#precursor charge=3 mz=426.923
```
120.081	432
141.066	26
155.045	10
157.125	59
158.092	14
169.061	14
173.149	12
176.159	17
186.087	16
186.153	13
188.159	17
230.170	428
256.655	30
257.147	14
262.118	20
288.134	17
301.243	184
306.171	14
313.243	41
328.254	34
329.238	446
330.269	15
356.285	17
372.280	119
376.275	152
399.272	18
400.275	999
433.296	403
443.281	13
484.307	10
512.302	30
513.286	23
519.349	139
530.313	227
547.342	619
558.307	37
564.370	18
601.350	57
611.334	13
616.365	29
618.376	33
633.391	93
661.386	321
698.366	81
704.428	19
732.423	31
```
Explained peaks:
120.081,imm(F)
158.092,internal NA-CO
186.087,internal NA
230.170,whole tag
262.118,internal FN
301.243,a_1
329.238,b_1
372.280,a_2
376.275,y_1
400.275,b_2
433.296,y_2
519.349,a_3
530.313,y_3-NH3
547.342,b_3
601.350,y_4-NH3
618.376,y_4
633.391,a_4
661.386,b_4
704.428,a_5
732.423,b_5
ID: [+229.1629]-VAFNANGK[+229.1629]
Match confidence: 99%
Alternatives: -
Molecular formula: C52[13C]8H97N13[15N]2O15 | Backbone bonds with an ion: 7 of 7 | Source protein: Apolipophorins (apolpp, Q9V496) | Location: 2193-2200 | Taxon: Drosophila melanogaster | Neutral mass: 1277.747 Da

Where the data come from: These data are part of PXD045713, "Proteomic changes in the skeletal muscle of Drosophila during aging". This one is from Drosophila melanogaster. Conditions of this sample: run type: fraction series; strain: w1118; material: thorax (skeletal muscle), male; mixed conditions: age 1 week and 8 weeks; fraction: 4. enzyme=trypsin. Data were collected with HCD fragmentation on Orbitrap Fusion.